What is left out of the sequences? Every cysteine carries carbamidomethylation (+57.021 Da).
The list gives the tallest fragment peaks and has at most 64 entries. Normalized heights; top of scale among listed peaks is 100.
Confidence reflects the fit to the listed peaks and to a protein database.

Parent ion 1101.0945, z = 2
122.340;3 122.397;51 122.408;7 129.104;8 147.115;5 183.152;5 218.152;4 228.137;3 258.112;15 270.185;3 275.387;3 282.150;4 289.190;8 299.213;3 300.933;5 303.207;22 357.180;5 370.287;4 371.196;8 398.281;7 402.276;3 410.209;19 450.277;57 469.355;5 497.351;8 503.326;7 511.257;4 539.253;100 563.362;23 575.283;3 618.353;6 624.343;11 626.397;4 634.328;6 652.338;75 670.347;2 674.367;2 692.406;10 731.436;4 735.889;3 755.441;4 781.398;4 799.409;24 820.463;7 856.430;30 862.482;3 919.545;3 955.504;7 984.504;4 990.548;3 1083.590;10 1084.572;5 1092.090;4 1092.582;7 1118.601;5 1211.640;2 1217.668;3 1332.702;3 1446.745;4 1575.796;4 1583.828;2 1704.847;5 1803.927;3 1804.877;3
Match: KVAVVEENDVQQMIDTLAAK
Est. probability: 99%
Alternative assignments: none close
Modified residues: none
Elemental formula: C94H161N25O33S
Precursor error: +15.2 ppm
Share of listed intensity explained: 21%
Bond coverage: 17 of 19
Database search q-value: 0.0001
Protein match: Aldehyde-alcohol dehydrogenase (adhE, A0AAW9JXB7)
Residues: 9-28
Observed mass: 2200.174 Da
Order not fixed by the main ion series: K1-A3
Explained peaks: 129.104 = y1-18 | 147.115 = y1 | 218.152 = y2 | 289.190 = y3 | 299.213 = b3 | 370.287 = a4 | 398.281 = b4 | 402.276 = y4 | 469.355 = a5 | 497.351 = b5 | 503.326 = y5 | 618.353 = y6 | 626.397 = b6 | 731.436 = y7 | 755.441 = b7 | 862.482 = y8 | 984.504 = b9 | 990.548 = y9 | 1083.590 = b10 | 1092.090 = prec-18(2+) | 1092.582 = prec-17(2+) | 1118.601 = y10 | 1211.640 = b11 | 1217.668 = y11 | 1332.702 = y12 | 1446.745 = y13 | 1575.796 = y14 | 1583.828 = b14 | 1704.847 = y15

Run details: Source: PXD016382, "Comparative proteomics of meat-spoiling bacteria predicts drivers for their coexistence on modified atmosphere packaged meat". The digesting enzyme was trypsin. Fragmentation by HCD; spectra measured on Q Exactive HF-X.